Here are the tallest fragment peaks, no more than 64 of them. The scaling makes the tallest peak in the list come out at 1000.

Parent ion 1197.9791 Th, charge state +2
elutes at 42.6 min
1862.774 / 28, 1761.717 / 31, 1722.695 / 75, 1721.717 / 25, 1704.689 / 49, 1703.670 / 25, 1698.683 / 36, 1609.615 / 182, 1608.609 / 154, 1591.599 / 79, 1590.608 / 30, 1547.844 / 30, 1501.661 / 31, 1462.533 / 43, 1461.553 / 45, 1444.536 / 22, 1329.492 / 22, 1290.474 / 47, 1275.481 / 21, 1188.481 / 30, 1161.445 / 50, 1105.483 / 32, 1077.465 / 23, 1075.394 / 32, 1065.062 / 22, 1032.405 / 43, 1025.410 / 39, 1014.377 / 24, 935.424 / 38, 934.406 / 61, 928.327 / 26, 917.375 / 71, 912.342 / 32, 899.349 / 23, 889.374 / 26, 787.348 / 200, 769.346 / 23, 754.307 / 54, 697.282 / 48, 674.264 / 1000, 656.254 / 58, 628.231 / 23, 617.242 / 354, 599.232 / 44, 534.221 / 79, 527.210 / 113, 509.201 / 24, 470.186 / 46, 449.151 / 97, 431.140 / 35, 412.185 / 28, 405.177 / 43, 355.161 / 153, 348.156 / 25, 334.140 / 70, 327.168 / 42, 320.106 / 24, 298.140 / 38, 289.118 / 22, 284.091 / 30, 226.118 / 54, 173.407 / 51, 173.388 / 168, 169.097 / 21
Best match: DAFAEYGYDEEGNFIGPAEGDE [0.99]
Chemical formula: C105H139N23O42
Error: -0.5 ppm
Explained intensity: 79%
Protein: 30S ribosomal protein S1 (rpsA, A0A0D8FSJ1)
Protein positions: 384-405
Taxon: Ferrimicrobium acidiphilum
Residues whose order the peaks leave open: D1-F3, G12-N13, P17-A18, G20-E22
Fragment annotation: 169.097: PA internal, 226.118: GPA internal, 298.140: PAE internal, 320.106: y3, 334.140: b3, 348.156: FAE internal, 355.161: GPAE internal, 405.177: b4, 431.140: y4-H2O, 449.151: y4, 470.186: PAEGD internal, 534.221: b5, 599.232: y6-H2O, 617.242: y6, 656.254: y7-H2O, 674.264: y7, 697.282: b6, 754.307: b7, 769.346: y8-H2O, 787.348: y8, 889.374: a8, 899.349: b8-H2O, 917.375: b8, 934.406: y9, 1014.377: b9-H2O, 1032.405: b9, 1105.483: y11, 1161.445: b10, 1290.474: b11, 1329.492: b12-H2O, 1444.536: b13-NH3, 1461.553: b13, 1590.608: b14-H2O, 1591.599: b14-NH3, 1608.609: b14, 1609.615: b14 13C, 1698.683: y16, 1703.670: b15-H2O, 1704.689: b15-NH3, 1721.717: b15, 1761.717: b16-NH3

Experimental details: Sampled organism(s): Ferrimicrobium acidiphilum DSM 19497. The sample: run type: fraction series; strain: DSM 19497; material: cells; fraction: basic reverse phase fraction 03. The protein sample was treated with trypsin for digestion. MS2 spectra: HCD, acquired on Orbitrap Fusion.